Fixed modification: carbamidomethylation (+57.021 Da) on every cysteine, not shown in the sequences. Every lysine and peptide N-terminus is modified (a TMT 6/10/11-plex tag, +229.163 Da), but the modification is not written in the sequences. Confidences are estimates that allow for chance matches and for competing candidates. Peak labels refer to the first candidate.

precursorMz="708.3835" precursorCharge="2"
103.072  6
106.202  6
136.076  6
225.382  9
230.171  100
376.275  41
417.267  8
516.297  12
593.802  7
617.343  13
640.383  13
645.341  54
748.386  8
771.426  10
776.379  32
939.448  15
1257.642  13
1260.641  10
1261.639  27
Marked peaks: 136.076 [Imm-Y], 230.171 [tag ion], 376.275 [y1], 417.267 [a3], 516.297 [b4], 617.343 [a5], 640.383 [y3], 645.341 [b5], 748.386 [a6], 771.426 [y4], 776.379 [b6], 939.448 [b7]
Best hit: GGTAEMYTK (prob. 0.99)
Modified residues: only the fixed ones | Elemental formula: C56[13C]8H104N12[15N]2O19S | Mass error: -0.5 ppm | Explained intensity: 80% | From protein: Ribosyldihydronicotinamide dehydrogenase [quinone] (NQO2, P16083) | Protein's organism: Homo sapiens | Neutral mass: 1414.752 Da | Residues the ladder does not order: G1-A4

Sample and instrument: Organism of origin: Homo sapiens. Sample details: material: lysate mix of HEK293, K-562, HepG2 cells and placenta; method: kinobeads pull-down, TMT labelled. Peptides were produced with trypsin as the protease.